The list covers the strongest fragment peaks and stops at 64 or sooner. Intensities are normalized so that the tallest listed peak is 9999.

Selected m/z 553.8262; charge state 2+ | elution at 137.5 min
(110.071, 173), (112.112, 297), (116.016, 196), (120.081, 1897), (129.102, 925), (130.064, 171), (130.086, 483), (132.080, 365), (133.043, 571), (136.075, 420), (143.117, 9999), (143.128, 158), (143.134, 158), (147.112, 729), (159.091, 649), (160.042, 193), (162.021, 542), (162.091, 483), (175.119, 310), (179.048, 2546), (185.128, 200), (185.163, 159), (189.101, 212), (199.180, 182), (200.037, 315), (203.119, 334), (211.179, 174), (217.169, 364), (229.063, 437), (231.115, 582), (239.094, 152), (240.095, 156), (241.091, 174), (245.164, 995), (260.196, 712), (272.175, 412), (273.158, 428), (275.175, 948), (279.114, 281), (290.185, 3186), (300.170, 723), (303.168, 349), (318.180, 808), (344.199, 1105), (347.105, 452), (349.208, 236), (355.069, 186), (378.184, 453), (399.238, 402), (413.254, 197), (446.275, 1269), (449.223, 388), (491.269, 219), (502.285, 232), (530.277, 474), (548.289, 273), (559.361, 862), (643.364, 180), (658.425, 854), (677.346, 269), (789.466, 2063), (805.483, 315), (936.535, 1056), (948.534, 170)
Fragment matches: 147.112 (y1 +K) | 260.196 (y2 +L) | 446.275 (y3 +W) | 559.361 (y4 +L) | 658.425 (y5 +V) | 789.466 (y6 +M) | 936.535 (y7 +F) | 318.180 (b2 +[+57.0215]-LF) | 449.223 (b3 +M) | 548.289 (b4 +V) | 129.102 (y1-H2O) | 130.086 (y1-NH3) | 300.170 (b2-H2O) | 530.277 (b4-H2O) | 643.364 (b5-H2O) | 143.117 (a1) | 290.185 (a2) | 203.119 (int. MV-CO) | 231.115 (int. MV) | 279.114 (int. FM) | 344.199 (int. MVL) | 378.184 (int. FMV) | 399.238 (int. VLW) | 413.254 (int. LWL) | 491.269 (int. FMVL) | 120.081 (immonium F) | 159.091 (immonium W)
Likeliest peptide: [+57.0215]-LFMVLWLK [0.80]

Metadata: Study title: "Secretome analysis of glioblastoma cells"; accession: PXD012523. Sample species: Homo sapiens. Recorded for this sample: strain: LN308 glioblastoma cell line; material: conditioned medium (secretome); medium: serum-free DMEM; extract: ethanol-precipitated proteins, tryptic digest. Protein digestion was performed with trypsin. Instrument used: Q Exactive. Fragmentation used: HCD.